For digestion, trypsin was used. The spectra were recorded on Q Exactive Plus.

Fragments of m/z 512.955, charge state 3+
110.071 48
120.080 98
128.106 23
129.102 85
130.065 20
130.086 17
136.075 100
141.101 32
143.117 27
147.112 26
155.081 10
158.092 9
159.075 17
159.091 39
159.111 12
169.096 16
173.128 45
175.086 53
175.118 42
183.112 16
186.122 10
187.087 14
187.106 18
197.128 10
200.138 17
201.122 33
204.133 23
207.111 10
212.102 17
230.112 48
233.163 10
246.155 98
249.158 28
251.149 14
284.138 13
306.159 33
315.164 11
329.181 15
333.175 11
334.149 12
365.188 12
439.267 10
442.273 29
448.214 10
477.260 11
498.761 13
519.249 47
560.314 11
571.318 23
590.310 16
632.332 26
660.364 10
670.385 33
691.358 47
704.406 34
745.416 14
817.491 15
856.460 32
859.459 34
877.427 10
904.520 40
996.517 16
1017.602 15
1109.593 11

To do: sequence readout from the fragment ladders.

Precursor record: m/z 512.955 | charge 3+ | neutral mass 1535.843 Da.

y fragments, read from the C-terminus, starting with one water and one proton (19.018):
y1 175.118: +156.100 = R
y2 246.155: +71.037 = A
y4 448.214: +202.059 = a gap that could be A + M, or D + S
y5 519.249: +71.035 = A
y6 632.332: +113.083 = L/I
y7 745.416: +113.084 = L/I
y8 859.459: +114.043 = N
y9 996.517: +137.058 = H
y10 1109.593: +113.076 = L/I
Intact peptide (MH+) less the final y ion: 427.26 = a gap of unknown composition

b-ion series, N-terminus onward, starting at 1.007 (a proton):
b2 201.122: +200.115 = a gap that could be L/I + S, or T + V
b3 329.181: +128.059 = Q

Joining the ladders at b 329.181 and y 1109.593: 99.08 = V

These singly charged ions give only part of the sequence: [gap 200.115]QVLHNLLA[gap 202.059]AR. Any L could be I.

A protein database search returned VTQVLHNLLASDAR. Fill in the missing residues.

Gap 200.115 -> VT (200.116)
Gap 202.059 -> SD (202.059)
Calculated mass 1535.842 Da; observed 1535.843 Da.

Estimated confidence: firm, 99%
Peak labels:
y2	246.155
imm. H	110.071
y5	519.249
a2	173.128
y1	175.118
y8	859.459
b2	201.122
y6	632.332
b2-H2O	183.112
y9	996.517
b3	329.181
y7	745.416
y9++	498.761
y10	1109.593
y4	448.214
y1-NH3	158.092